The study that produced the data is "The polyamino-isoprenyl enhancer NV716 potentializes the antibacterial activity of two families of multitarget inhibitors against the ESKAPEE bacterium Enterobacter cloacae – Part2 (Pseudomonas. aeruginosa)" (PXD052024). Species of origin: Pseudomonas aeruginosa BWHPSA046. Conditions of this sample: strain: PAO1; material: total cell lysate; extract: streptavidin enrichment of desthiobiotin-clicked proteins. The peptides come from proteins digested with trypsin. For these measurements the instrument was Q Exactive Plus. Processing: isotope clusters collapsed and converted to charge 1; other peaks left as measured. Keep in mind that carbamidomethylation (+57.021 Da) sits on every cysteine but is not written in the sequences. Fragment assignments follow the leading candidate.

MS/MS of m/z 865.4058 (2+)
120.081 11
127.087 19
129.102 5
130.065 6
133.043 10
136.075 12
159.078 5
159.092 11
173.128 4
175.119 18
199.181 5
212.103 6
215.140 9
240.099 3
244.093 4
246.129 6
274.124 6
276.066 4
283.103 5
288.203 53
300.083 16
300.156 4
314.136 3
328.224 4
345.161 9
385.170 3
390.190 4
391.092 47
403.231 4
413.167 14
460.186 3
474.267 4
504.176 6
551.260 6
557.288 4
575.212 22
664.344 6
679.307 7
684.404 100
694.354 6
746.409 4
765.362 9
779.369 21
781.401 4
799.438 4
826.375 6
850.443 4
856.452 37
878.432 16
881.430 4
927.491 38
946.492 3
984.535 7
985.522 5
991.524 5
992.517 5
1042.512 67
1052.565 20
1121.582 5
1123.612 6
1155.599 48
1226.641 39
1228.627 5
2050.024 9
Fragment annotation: 133.043 immonium C(cam) | 175.119 y1 | 244.093 internal DAG | 246.129 internal CL-CO | 274.124 internal CL | 276.066 internal DC | 288.203 y2 | 300.156 internal ALD | 345.161 internal CLA | 391.092 b3 | 403.231 y3 | 460.186 internal DCLA | 474.267 y4 | 504.176 b4 | 575.212 b5 | 684.404 y6 | 799.438 y7 | 856.452 y8 | 927.491 y9 | 1042.512 y10 | 1155.599 y11 | 1226.641 y12
Top candidate: DDCLALDAGDPLADLR, 99%
PTMs: only the fixed ones | Precursor error: -1.1 ppm | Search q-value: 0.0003 | Organism: Pseudomonas aeruginosa | Neutral mass: 1728.797 Da | Order not shown by the fragments: D1-C3, P11-L12